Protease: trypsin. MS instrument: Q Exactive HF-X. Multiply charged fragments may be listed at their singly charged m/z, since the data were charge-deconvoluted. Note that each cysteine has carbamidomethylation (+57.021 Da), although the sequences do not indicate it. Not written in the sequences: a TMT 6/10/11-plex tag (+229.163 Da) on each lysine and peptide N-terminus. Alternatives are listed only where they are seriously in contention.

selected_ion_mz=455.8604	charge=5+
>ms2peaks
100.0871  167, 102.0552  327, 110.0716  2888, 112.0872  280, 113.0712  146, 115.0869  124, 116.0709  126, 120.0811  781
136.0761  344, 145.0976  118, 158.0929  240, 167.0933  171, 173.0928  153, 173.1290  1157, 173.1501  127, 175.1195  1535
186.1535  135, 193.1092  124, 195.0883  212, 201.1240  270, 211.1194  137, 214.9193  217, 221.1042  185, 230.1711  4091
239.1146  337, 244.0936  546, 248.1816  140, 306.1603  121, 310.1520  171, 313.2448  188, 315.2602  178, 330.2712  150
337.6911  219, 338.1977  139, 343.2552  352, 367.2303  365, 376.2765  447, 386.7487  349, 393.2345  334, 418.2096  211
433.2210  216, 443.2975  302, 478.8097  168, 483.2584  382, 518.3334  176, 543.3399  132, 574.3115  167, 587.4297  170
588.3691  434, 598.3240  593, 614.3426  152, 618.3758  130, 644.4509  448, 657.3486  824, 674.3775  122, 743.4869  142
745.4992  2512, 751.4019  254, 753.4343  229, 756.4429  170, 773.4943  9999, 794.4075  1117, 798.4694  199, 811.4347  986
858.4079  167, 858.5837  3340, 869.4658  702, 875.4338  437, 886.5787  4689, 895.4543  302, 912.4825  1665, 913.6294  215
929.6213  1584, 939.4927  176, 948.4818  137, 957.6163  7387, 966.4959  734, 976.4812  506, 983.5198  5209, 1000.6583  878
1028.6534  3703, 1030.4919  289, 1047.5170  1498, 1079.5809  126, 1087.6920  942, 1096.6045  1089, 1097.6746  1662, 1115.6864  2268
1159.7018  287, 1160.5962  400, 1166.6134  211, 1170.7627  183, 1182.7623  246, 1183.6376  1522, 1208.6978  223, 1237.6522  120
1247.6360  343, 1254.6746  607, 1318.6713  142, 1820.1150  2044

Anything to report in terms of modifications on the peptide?
Yes, namely oxidation on M12.

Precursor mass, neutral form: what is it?
2274.266 Da, obtained as 5 × (m/z − 1.00728).

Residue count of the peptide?
16 amino acid residues.

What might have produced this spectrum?
1. KGEIAASIATHM(+15.99)RPYR (0.99)

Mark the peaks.
102.0552 -> imm(E); 110.0716 -> imm(H); 112.0872 -> imm(R-NH3); 136.0761 -> imm(Y); 145.0976 -> AT-CO internal; 158.0929 -> y1-NH3; 173.0928 -> AT internal; 173.1290 -> SI-CO internal; 175.1195 -> y1; 201.1240 -> SI internal; 211.1194 -> TH-CO internal; 221.1042 -> TH-H2O internal; 230.1711 -> cleaved tag; 239.1146 -> TH internal; 310.1520 -> ATH internal; 418.2096 -> y3-NH3; 574.3115 -> y4-NH3; 587.4297 -> b1; 644.4509 -> b2; 674.3775 -> y5-CH4SO; 745.4992 -> a3; 773.4943 -> b3; 811.4347 -> y6-CH4SO; 858.4079 -> y6-NH3; 858.5837 -> a4; 875.4338 -> y6; 886.5787 -> b4; 912.4825 -> y7-CH4SO; 929.6213 -> a5; 957.6163 -> b5; 976.4812 -> y7; 983.5198 -> y8-CH4SO; 1000.6583 -> a6; 1028.6534 -> b6; 1030.4919 -> y8-NH3; 1047.5170 -> y8; 1087.6920 -> a7; 1096.6045 -> y9-CH4SO; 1097.6746 -> b7-H2O; 1115.6864 -> b7; 1160.5962 -> y9; 1183.6376 -> y10-CH4SO; 1247.6360 -> y10; 1254.6746 -> y11-CH4SO; 1318.6713 -> y11

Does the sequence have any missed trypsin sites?
The enzyme failed to cut after K1, giving a count of 1.

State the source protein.
Protein SCO1 homolog, mitochondrial (SCO1, O75880), residues 283 to 298.

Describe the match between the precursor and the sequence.
The calculated m/z comes out at 455.8607, for an error of -0.7 ppm.